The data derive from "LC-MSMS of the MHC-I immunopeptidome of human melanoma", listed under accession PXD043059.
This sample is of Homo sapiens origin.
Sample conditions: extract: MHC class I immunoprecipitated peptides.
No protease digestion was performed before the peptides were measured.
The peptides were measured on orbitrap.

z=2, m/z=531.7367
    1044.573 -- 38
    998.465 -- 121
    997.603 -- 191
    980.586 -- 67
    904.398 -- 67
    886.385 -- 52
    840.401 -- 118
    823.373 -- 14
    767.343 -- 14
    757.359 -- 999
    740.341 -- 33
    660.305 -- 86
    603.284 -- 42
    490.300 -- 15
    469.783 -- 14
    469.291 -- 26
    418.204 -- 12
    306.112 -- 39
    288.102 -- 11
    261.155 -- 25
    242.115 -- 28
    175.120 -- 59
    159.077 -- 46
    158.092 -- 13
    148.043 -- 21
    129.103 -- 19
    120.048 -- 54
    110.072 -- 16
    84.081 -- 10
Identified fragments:
mz,ion
175.120,y1 +R
418.204,y3 +NE
603.284,y5 +GQ
660.305,y6 +G
757.359,y7 +P
904.398,y8 +M[Oxidation]
159.077,b2 +SA
306.112,b3 +M[Oxidation]
158.092,y1-NH3
740.341,y7-NH3
840.401,y8-CH4SO
886.385,y8-H2O
242.115,b3-CH4SO
288.102,b3-H2O
Candidates, best first:
1) SAM[Oxidation]PGGQNER, firm
Mods: oxidation on M3; Calculated monoisotopic mass: 1061.4560 Da; Matched intensity: 71%; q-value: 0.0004; Protein: Auxilin (DNAJC6, O75061); Organism: Homo sapiens; Residues whose order the peaks leave open: S1-A2, G6-Q7, N8-E9